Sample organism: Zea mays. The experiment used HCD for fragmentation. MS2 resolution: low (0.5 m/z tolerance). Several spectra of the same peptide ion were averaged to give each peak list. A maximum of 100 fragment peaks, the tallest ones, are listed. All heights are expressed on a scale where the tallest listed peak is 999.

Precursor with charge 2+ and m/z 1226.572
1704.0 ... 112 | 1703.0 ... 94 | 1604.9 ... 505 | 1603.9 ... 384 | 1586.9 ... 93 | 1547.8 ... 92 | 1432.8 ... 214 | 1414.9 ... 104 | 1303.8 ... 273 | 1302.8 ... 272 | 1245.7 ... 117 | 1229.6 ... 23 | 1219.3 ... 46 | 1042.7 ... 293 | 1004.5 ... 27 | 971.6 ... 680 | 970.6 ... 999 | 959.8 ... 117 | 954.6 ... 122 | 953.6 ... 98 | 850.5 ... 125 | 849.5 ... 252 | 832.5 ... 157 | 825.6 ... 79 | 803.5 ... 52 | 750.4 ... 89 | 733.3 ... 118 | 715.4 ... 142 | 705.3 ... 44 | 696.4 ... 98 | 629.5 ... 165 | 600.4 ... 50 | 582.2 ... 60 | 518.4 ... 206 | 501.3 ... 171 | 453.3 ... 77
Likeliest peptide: YGQDATNVGDEGGFAPNIQENKK, fairly confident, 90%
Modified residues: none; Elemental formula: C104H158N30O39; Calculated monoisotopic mass: 2451.1302 Da; Bond coverage: 7 of 22; Residues the ladder does not order: Y1-A5, T6-N7, G9-E11, G13-A15, P16-Q19, E20-K23
Fragment assignments: 501.3 = y4-NH3+ | 518.4 = y4+ | 629.5 = y5-NH3+ | 733.3 = b7-NH3+ | 750.4 = b7+ | 832.5 = b8-NH3+ | 849.5 = b8+ | 850.5 = b8+ isotope | 953.6 = y8-NH3+ | 959.8 = y18++ | 970.6 = y8+ | 971.6 = y8+ isotope | 1004.5 = b10-NH3+ | 1245.7 = y11+ | 1302.8 = y12+ | 1303.8 = y12+ isotope | 1586.9 = y15-NH3+ | 1603.9 = y15+ | 1703.0 = y16+ | 1704.0 = y16+ isotope